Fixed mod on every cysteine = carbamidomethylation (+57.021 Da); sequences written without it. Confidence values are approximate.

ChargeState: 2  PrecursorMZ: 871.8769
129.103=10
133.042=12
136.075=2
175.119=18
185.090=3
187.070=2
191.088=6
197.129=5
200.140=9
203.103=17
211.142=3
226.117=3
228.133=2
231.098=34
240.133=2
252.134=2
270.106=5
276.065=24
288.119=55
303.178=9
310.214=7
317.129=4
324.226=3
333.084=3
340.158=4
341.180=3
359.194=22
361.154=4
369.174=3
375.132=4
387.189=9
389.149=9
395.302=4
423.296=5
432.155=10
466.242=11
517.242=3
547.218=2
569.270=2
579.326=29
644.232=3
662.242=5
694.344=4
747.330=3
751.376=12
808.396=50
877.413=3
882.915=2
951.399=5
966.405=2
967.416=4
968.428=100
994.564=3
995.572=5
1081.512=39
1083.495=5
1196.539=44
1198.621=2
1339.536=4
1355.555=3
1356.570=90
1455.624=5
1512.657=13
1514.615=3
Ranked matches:
1. TEGVCDICGGDLYQR [0.99]
Modifications: only the fixed ones; Chemical formula: C70H111N21O27S2; Bonds covered: 12 of 14; From protein: Adenylate kinase (adk, A0ABY3Z3L6); Location: 147-161; Protein's organism: Streptomyces rimosus; Precursor neutral mass: 1741.739 Da; Order not fixed by the main ion series: T1-E2, G10-D11
Fragment assignments: 133.04 immonium C(cam), 136.08 immonium Y, 175.12 y1+, 187.07 int EG, 203.10 a2+, 231.10 b2+, 270.11 b3-H2O+, 276.07 int CD, 288.12 b3+, 303.18 y2+, 317.13 int GVC, 359.19 a4+, 369.17 b4-H2O+, 375.13 int VCD, 387.19 b4+, 389.15 int CDI, 432.16 int GVCD, 466.24 y3+, 547.22 b5+, 579.33 y4+, 644.23 b6-H2O+, 662.24 b6+, 751.38 y6+, 808.40 y7+, 951.40 y8-NH3+, 968.43 y8+, 1081.51 y9+, 1196.54 y10+, 1339.54 y11-NH3+, 1356.57 y11+, 1512.66 y13+

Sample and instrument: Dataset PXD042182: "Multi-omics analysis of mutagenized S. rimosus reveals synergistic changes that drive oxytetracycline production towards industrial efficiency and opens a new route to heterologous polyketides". Source species: Streptomyces rimosus subsp. rimosus. Sample conditions: material: cells. The protein sample was treated with trypsin for digestion. The mass spectrometer used for acquisition was Q Exactive HF. Fragment m/z values are singly charged equivalents where a charge could be assigned, and as recorded otherwise.